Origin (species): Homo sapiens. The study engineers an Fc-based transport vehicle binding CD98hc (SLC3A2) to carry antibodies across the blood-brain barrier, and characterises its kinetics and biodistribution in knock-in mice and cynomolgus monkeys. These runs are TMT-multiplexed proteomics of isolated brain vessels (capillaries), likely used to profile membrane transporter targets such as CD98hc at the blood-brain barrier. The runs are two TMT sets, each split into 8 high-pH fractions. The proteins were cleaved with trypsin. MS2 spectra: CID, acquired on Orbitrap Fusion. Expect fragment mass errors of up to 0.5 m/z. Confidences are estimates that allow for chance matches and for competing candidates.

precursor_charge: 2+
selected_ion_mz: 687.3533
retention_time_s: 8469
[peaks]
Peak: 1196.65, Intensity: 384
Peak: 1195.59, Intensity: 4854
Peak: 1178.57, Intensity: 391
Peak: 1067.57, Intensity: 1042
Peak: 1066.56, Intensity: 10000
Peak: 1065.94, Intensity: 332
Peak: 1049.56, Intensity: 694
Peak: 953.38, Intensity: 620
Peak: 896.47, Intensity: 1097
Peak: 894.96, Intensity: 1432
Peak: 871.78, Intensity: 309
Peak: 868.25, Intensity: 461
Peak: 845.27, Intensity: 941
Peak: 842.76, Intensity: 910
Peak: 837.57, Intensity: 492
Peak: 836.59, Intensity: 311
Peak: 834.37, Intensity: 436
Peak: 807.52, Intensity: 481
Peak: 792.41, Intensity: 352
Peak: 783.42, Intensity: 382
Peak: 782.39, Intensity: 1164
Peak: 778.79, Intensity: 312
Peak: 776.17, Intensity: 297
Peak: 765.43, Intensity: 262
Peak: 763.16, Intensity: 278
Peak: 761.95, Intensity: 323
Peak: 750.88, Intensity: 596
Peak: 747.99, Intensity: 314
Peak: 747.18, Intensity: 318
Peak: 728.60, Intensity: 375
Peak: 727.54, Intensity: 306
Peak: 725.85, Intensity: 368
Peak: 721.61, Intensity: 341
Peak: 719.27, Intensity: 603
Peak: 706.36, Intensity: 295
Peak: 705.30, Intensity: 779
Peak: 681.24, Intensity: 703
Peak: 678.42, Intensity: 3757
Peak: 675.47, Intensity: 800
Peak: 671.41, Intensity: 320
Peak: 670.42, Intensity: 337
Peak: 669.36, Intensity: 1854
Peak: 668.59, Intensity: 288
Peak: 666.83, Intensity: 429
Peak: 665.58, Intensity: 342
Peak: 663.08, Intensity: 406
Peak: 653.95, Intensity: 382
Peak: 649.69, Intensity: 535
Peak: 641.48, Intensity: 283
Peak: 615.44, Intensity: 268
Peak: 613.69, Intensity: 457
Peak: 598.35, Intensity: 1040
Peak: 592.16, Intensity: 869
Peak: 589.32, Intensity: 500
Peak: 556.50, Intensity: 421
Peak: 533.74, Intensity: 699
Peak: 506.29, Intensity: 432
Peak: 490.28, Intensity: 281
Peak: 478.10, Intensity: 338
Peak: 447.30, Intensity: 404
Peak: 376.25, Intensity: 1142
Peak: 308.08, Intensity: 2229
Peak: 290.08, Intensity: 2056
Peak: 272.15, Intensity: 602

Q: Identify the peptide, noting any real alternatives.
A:
1. (+229.16)-LYYLNGIEC(+57.02) 99%

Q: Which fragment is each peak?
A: 290.08 -> y2-H2O; 308.08 -> y2; 478.10 -> y4; 506.29 -> b2; 592.16 -> y5; 669.36 -> b3; 670.42 -> b3 isotope; 678.42 -> precursor-H2O^2+; 705.30 -> y6; 706.36 -> y6 isotope; 782.39 -> b4; 783.42 -> b4 isotope; 868.25 -> y7; 896.47 -> b5; 953.38 -> b6; 1049.56 -> b7-NH3; 1066.56 -> b7; 1067.57 -> b7 isotope; 1178.57 -> b8-NH3; 1195.59 -> b8; 1196.65 -> b8 isotope

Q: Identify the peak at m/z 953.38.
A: m/z 953.38 corresponds to b6, i.e. the first 6 residues (LYYLNG), charge 1+.